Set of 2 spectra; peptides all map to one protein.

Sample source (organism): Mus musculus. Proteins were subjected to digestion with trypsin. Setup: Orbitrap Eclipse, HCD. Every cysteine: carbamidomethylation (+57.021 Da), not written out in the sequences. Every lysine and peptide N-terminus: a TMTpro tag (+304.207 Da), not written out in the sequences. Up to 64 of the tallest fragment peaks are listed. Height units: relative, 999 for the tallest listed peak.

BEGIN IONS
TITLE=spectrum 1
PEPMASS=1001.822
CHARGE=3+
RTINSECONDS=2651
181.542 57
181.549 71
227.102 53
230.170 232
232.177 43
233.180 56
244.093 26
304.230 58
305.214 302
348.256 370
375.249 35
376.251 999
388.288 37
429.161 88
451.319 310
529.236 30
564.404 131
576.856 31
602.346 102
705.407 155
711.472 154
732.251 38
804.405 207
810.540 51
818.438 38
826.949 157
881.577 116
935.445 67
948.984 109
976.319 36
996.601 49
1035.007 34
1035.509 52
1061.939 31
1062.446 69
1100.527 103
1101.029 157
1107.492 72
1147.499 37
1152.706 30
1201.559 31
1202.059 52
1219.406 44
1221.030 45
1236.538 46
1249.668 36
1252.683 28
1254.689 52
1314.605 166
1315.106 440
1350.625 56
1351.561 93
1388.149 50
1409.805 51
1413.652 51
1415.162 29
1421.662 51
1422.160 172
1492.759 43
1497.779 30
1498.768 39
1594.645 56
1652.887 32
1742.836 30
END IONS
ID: APESDMGDEDQDQERDAVFLK (confidence 99%)
Peaks accounted for:
451.32 y1
564.40 y2
711.47 y3
810.54 y4
881.58 y5
996.60 y6
1152.71 y7
576.86 y7++
1409.81 y9
705.41 y9++
1652.89 y11
826.95 y11++
948.98 y13++
1035.01 y15++
1100.53 y16++
1201.56 y18++
1314.61 y20++
376.25 b1
602.35 b3
804.41 b5
935.45 b6
1107.49 b8
1236.54 b9
1351.56 b10
1594.65 b12
1061.94 b16++
818.44 y11-NH3++
348.26 a1
227.10 int(PE)
244.09 int(DQ)
429.16 int(PESD)
529.24 int(DQER)
305.21 cleaved tag
1035.51 y15++ M+1
1062.45 b16++ M+1
1101.03 y16++ M+1
1202.06 y18++ M+1
1315.11 y20++ M+1

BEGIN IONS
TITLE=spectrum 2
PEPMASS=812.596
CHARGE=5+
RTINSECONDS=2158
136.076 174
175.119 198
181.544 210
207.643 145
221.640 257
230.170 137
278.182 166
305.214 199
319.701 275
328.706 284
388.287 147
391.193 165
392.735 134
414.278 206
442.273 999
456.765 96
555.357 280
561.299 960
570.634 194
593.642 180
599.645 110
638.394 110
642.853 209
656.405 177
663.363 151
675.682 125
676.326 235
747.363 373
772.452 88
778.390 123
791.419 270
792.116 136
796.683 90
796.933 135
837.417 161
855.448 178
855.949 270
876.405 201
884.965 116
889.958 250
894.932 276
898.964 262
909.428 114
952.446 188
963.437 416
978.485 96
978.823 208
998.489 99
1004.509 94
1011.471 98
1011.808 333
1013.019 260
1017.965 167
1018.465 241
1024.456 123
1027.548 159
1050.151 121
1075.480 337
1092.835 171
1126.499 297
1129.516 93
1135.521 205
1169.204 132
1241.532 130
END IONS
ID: HLTQQDTRPAEQSLDMDDKDYSEADGLSER (confidence 99%)
Peaks accounted for:
175.12 y1
391.19 y3
561.30 y5
676.33 y6
747.36 y7
876.41 y8
963.44 y9
1126.50 y10
1241.53 y11
837.42 y12++
894.93 y13++
952.45 y14++
1017.97 y15++
1075.48 y16++
1011.47 y24+++
442.27 b1
221.64 b1++
555.36 b2
278.18 b2++
656.41 b3
328.71 b3++
392.74 b4++
456.77 b5++
1027.55 b6
642.85 b8++
791.42 b11++
855.45 b12++
570.63 b12+++
898.96 b13++
599.65 b13+++
1013.02 b15++
675.68 b15+++
978.49 b20+++
638.39 b3-H2O
319.70 b3-H2O++
889.96 b13-H2O++
1004.51 b15-NH3++
414.28 a1
663.36 int(DDK)
778.39 int(DDKD)
136.08 Y immonium
305.21 cleaved tag
855.95 b12++ M+1
978.82 b20+++ M+1
1011.81 y24+++ M+1
1018.47 y15++ M+1

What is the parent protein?
Band 4.1-like protein 1 (Epb41l1, Q9Z2H5).

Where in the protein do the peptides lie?
HLTQQDTRPAEQSLDMDDKDYSEADGLSER (48-77), APESDMGDEDQDQERDAVFLK (575-595).

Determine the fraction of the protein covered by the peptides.
Residues covered: 51; residues in the protein: 879; coverage: 6%.